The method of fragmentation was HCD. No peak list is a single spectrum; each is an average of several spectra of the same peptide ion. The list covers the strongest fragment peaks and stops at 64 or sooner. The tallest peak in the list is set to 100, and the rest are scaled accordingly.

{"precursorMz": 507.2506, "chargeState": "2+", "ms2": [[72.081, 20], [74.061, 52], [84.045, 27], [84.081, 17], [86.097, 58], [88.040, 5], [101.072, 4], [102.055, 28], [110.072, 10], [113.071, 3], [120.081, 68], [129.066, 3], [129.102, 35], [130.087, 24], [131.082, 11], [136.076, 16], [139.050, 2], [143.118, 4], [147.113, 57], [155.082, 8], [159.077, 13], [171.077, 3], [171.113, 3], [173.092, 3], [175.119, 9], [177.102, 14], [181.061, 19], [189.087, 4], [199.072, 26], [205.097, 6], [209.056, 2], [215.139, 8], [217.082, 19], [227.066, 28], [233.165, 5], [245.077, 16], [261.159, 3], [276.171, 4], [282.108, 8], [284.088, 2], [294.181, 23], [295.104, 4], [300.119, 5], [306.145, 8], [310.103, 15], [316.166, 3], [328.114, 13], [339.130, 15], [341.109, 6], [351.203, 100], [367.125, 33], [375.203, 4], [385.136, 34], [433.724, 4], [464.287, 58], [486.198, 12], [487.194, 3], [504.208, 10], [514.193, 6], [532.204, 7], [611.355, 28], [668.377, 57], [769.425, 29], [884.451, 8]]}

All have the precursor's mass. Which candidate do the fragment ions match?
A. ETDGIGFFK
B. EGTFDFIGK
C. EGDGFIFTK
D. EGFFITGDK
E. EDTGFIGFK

Option: E; peptide: EDTGFIGFK. b and y ions with a match: 5 for A, 3 for B, 2 for C, 2 for D and 9 for E.

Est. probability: 99%
Peak identities:
351.203,y3
120.081,imm. F
464.287,y4
86.097,imm. L/I
668.377,y6
147.113,y1
74.061,imm. T
129.102,y1-H2O
385.136,b4-H2O
769.425,y7
611.355,y5
102.055,a1
227.066,b2-H2O
84.045,imm. E-H2O
130.087,y1-NH3
294.181,y2
217.082,a2
84.081,imm. K-NH3
245.077,b2
177.102,internal GF-CO
328.114,b3-H2O
159.077,internal TG
131.082,internal TG-CO
884.451,y8
306.145,internal TGF
532.204,b5-H2O
205.097,internal GF
233.165,internal FI-CO
88.040,imm. D
375.203,internal GFIG
433.724,y8-H2O^2+
276.171,y2-H2O
143.118,internal IG-CO
261.159,internal FI
171.113,internal IG